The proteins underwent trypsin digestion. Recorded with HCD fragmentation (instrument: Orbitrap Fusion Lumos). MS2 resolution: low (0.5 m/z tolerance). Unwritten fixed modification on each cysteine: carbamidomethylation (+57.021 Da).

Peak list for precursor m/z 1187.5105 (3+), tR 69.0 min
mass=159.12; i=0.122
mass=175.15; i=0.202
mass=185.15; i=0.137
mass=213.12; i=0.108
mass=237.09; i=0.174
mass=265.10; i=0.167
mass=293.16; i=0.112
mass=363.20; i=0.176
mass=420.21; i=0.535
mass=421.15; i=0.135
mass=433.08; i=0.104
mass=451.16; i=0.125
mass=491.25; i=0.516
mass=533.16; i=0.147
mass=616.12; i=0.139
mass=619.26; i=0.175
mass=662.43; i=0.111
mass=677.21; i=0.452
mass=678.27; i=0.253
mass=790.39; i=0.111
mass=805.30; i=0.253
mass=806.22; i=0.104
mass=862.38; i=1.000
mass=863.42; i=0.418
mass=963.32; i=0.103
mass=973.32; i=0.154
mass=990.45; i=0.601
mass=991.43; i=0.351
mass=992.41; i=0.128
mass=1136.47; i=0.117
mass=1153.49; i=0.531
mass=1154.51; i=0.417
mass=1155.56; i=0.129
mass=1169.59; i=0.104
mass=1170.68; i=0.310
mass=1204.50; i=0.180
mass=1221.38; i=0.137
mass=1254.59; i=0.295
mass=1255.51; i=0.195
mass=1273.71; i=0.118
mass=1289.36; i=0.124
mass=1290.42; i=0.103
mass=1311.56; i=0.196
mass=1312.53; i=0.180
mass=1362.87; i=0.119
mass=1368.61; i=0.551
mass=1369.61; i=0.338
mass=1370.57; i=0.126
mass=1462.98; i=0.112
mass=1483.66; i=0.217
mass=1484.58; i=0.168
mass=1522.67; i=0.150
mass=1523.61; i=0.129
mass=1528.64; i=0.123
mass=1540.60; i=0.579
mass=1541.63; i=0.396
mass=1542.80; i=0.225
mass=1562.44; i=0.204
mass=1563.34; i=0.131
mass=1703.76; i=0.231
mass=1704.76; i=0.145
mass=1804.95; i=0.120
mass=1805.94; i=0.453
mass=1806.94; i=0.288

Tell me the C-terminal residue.
R = arginine.

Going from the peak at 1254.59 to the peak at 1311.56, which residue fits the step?
Gap of 56.97 observed, consistent with residue mass 57.02 for glycine (G).

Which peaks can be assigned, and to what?
immonium W (159.12); y1 (175.15); a2 (265.10); b2 (293.16); y3 (363.20); y4 (420.21); y4 13C (421.15); b4-H2O (433.08); b4 (451.16); y5 (491.25); b5-H2O (619.26); y6 (677.21); y6 13C (678.27); y7 (805.30); y7 13C (806.22); y8 (862.38); y8 13C (863.42); y9 (990.45); y9 13C (991.43); b10 (1136.47); y10 (1153.49); y10 13C (1154.51); y11 (1254.59); y11 13C (1255.51); y12 (1311.56); y12 13C (1312.53); y13 (1368.61); y13 13C (1369.61); y28++ (1462.98); y14 (1483.66); y14 13C (1484.58); y15-H2O (1522.67); b14 (1528.64); y15 (1540.60); y15 13C (1541.63); y16 (1703.76); y16 13C (1704.76)

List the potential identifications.
YEGTWSNGLQDGYGVETYGDGGTYQGQWAGGMR, probability 99%

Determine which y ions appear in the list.
y1, y3, y4, y5, y6, y7, y8, y9, y10, y11, y12, y13, y14, y15, y16 and y28.

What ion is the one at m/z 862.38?
It is y8 at m/z 862.38: the last 8 residues (GQWAGGMR), charge 1+.

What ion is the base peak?
m/z 862.38 is y8: the last 8 residues (GQWAGGMR), charge 1+.

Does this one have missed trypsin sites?
Count: 0.